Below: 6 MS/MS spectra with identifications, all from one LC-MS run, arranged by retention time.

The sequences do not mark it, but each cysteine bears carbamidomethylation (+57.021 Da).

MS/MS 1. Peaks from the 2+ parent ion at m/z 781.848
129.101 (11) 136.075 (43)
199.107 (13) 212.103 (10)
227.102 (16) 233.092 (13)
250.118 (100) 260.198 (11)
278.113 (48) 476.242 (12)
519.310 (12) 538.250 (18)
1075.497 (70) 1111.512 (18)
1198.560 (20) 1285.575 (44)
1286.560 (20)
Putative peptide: NYSSSSSSDETGTLK 0.90
Peaks accounted for:
- a2, 250.118
- b2, 278.113
- y13, 1285.575
- immonium Y, 136.075
- y12, 1198.560
- y11, 1111.512
- y5, 519.310
- y1-H2O, 129.101
- y2, 260.198

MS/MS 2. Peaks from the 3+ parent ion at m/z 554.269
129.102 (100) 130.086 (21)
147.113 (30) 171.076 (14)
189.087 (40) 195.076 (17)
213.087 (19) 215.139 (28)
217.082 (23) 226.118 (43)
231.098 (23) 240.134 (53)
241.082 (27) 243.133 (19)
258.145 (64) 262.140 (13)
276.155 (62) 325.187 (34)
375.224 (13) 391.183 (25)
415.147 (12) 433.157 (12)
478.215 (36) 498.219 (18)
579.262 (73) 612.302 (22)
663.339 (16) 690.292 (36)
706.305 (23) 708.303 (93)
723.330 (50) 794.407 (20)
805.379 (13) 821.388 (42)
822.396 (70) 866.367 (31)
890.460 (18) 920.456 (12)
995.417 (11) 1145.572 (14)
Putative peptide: EEEKPQVIETSDEK 0.99
Peaks accounted for:
- y1-H2O, 129.102
- y6, 708.303
- y5, 579.262
- b7-H2O, 822.396
- y2-H2O, 258.145
- y2, 276.155
- b6-H2O, 723.330
- int. PQ, 226.118
- y7, 821.388
- int. TS, 189.087
- y6-H2O, 690.292
- y4, 478.215
- int. PQV, 325.187
- y1, 147.113
- int. IE-CO, 215.139
- b2-H2O, 241.082
- y3, 391.183
- a2, 231.098
- y1-NH3, 130.086
- int. IE, 243.133
- b4-H2O, 498.219
- int. TS-H2O, 171.076
- y10, 1145.572
- y8, 920.456
- int. ETSD, 433.157

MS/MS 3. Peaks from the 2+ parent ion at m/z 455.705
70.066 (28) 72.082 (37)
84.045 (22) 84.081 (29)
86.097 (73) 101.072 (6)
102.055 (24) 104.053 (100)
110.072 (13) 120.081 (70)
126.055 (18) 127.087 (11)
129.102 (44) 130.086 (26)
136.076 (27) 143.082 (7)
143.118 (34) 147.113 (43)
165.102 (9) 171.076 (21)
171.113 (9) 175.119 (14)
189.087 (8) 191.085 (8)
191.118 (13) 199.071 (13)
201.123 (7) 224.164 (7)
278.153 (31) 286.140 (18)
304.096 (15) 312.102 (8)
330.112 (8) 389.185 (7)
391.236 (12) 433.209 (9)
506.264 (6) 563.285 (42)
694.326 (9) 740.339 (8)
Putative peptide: ESMGDIMK 0.99
Peaks accounted for:
- immonium M, 104.053
- immonium L/I, 86.097
- y1-H2O, 129.102
- y1, 147.113
- y5, 563.285
- y2, 278.153
- immonium K-NH3, 84.081
- y1-NH3, 130.086
- a1, 102.055
- immonium E-H2O, 84.045
- int. GDI, 286.140
- int. MGD, 304.096
- b2-H2O, 199.071
- y3, 391.236
- y6, 694.326
- a2, 189.087
- b3-H2O, 330.112
- y4, 506.264

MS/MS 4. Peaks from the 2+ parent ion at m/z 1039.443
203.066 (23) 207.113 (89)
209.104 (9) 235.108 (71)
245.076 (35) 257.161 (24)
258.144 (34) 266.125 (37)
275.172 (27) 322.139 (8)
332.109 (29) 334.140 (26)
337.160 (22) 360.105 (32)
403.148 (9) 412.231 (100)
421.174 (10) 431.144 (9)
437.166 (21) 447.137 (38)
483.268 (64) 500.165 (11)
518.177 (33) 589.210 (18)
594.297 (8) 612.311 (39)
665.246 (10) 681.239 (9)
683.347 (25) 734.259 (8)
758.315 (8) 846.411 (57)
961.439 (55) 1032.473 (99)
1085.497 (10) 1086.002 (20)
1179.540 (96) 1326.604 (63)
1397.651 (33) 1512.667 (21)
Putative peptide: YASDEDAFFADYAEAHQK 0.99
Peaks accounted for:
- y3, 412.231
- y9, 1032.473
- y10, 1179.540
- a2, 207.113
- b2, 235.108
- y4, 483.268
- y11, 1326.604
- y7, 846.411
- y8, 961.439
- y5, 612.311
- int. SDED, 447.137
- int. HQ, 266.125
- int. DE, 245.076
- y2-NH3, 258.144
- y12, 1397.651
- int. DED, 360.105
- int. SDE, 332.109
- y2, 275.172
- int. DAF, 334.140
- y6, 683.347
- y2-H2O, 257.161
- int. SD, 203.066
- int. AHQ, 337.160
- y13, 1512.667
- b4, 437.166
- int. ADYA, 421.174
- int. DEDA, 431.144
- int. AH, 209.104
- int. ASDE, 403.148
- b6, 681.239
- b3, 322.139
- y5-H2O, 594.297
- b7-H2O, 734.259

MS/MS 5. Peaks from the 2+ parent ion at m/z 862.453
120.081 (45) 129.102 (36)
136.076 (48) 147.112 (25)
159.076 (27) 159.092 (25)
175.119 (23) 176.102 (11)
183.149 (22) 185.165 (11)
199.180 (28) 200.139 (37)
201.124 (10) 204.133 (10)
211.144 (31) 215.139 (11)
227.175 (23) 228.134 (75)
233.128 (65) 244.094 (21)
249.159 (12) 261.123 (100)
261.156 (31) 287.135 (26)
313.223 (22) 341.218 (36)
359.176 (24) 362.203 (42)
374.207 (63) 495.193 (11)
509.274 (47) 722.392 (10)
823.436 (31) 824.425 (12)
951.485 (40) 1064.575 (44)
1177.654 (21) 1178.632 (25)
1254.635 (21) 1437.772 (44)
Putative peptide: TGQPYILQTNVFTGGK 0.99
Peaks accounted for:
- int. PYI, 374.207
- immonium Y, 136.076
- y5, 509.274
- immonium F, 120.081
- y10, 1064.575
- y13, 1437.772
- y4, 362.203
- y9, 951.485
- y1-H2O, 129.102
- y3, 261.156
- y8, 823.436
- b2, 159.076
- b3, 287.135
- y1, 147.112
- y11, 1177.654
- y7, 722.392
- y2, 204.133

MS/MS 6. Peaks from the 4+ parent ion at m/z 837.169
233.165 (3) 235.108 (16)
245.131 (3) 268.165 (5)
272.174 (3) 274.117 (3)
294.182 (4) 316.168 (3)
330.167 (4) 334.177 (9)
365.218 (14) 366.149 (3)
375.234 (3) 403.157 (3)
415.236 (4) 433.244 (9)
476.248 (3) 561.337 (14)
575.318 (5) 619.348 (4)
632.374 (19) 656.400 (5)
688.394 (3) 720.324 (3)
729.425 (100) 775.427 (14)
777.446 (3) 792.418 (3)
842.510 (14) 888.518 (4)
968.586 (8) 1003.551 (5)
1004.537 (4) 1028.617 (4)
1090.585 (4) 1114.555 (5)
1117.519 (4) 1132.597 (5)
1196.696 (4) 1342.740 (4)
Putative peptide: VVSFVSWELFDEQSDEYKESVLPASVTVR 0.90
Peaks accounted for:
- y7, 729.425
- y6, 632.374
- int. SF, 235.108
- y7++, 365.218
- y8, 842.510
- y5, 561.337
- b4, 433.244
- int. VSF, 334.177
- b3-H2O, 268.165
- b4-H2O, 415.236
- y10, 1028.617
- b6, 619.348
- y3, 375.234
- int. SW, 274.117
- int. VSF-H2O, 316.168

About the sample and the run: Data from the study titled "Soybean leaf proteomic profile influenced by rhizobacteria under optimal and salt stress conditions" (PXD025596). The sample comes from Glycine max. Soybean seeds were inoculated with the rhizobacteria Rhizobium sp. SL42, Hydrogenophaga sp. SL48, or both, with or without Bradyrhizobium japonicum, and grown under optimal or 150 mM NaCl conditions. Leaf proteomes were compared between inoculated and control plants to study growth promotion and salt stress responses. Sample details: material: leaf; setting: growth chamber, vermiculite; time: 28 days after planting. Proteolysis was carried out with trypsin. Mass spectrometer used: Q Exactive HF.